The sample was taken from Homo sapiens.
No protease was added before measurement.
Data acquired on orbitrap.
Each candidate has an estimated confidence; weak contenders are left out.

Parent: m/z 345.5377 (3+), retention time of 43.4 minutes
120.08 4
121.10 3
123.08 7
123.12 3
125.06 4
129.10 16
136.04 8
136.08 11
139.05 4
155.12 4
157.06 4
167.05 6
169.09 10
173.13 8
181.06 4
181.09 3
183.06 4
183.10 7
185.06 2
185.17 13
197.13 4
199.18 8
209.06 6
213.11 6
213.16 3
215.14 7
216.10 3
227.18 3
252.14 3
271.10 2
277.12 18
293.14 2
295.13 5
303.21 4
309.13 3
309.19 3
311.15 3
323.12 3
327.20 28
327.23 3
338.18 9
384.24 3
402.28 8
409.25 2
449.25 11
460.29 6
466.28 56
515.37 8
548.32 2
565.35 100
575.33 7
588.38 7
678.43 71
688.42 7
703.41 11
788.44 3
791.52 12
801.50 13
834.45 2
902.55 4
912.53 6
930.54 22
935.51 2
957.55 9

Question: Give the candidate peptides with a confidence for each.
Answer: NEIIVKRY
Confidence in the match: 99%

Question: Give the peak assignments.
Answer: y(4) = 565.35 | y(5) = 678.43 | y(3) = 466.28 | internal IV-CO = 185.17 | y(6) = 791.52 | imm(Y) = 136.08 | y(3)-NH3 = 449.25 | y(2) = 338.18 | internal II-CO = 199.18 | y(7)-H2O = 902.55 | internal IV = 213.16 | internal II = 227.18 | a(2) = 216.10 | y(4)-NH3 = 548.32

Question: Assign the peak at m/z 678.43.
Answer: Peak at m/z 678.43, assigned y(5): the last 5 residues (IVKRY), charge 1+.

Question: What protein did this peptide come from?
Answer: Ribosome quality control complex subunit NEMF (NEMF, O60524), residues 550 to 557.

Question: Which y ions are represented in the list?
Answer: y2, y3, y4, y5 and y6.

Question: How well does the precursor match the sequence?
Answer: The theoretical value, m/z 345.5380, yields a relative error of -0.7 ppm.